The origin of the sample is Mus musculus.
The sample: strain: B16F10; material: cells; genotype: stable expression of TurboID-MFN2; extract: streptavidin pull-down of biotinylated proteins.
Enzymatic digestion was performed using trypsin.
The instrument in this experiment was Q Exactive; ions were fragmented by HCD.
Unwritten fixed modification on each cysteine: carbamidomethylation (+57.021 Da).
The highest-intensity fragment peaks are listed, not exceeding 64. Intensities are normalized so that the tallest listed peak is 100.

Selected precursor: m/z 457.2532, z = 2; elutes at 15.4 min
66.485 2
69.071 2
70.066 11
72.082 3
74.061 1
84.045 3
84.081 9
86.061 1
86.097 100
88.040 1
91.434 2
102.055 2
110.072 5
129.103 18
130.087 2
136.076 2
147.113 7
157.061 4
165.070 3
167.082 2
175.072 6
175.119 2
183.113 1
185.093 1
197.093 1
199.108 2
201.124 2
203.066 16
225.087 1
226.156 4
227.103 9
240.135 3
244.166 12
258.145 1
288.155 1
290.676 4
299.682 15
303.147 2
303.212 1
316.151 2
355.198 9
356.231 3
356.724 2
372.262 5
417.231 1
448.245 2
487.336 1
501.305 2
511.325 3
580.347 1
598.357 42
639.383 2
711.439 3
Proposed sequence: SDIPEKPK, 0.99
Mods: none
Precursor mass error: +0.2 ppm
Backbone bonds with an ion: 6 of 7
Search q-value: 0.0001
Labelled peaks:
66.485 2 n/a
69.071 2 n/a
70.066 11 immonium P
72.082 3 n/a
74.061 1 n/a
84.045 3 immonium E-H2O
84.081 9 immonium K-NH3
86.061 1 n/a
86.097 100 immonium L/I
88.040 1 immonium D
91.434 2 n/a
102.055 2 immonium E
110.072 5 n/a
129.103 18 y1-H2O
130.087 2 y1-NH3
136.076 2 n/a
147.113 7 y1
157.061 4 n/a
165.070 3 n/a
167.082 2 n/a
175.072 6 a2
175.119 2 n/a
183.113 1 n/a
185.093 1 n/a
197.093 1 n/a
199.108 2 int(PE-CO)
201.124 2 n/a
203.066 16 b2
225.087 1 n/a
226.156 4 y2-H2O
227.103 9 int(PE)
240.135 3 int(EK-H2O)
244.166 12 y2
258.145 1 int(EK)
288.155 1 a3
290.676 4 y5-H2O++
299.682 15 y5++
303.147 2 n/a
303.212 1 n/a
316.151 2 b3
355.198 9 int(PEK)
356.231 3 n/a
356.724 2 n/a
372.262 5 y3
417.231 1 n/a
448.245 2 precursor-H2O++
487.336 1 n/a
501.305 2 y4
511.325 3 n/a
580.347 1 y5-H2O
598.357 42 y5
639.383 2 n/a
711.439 3 y6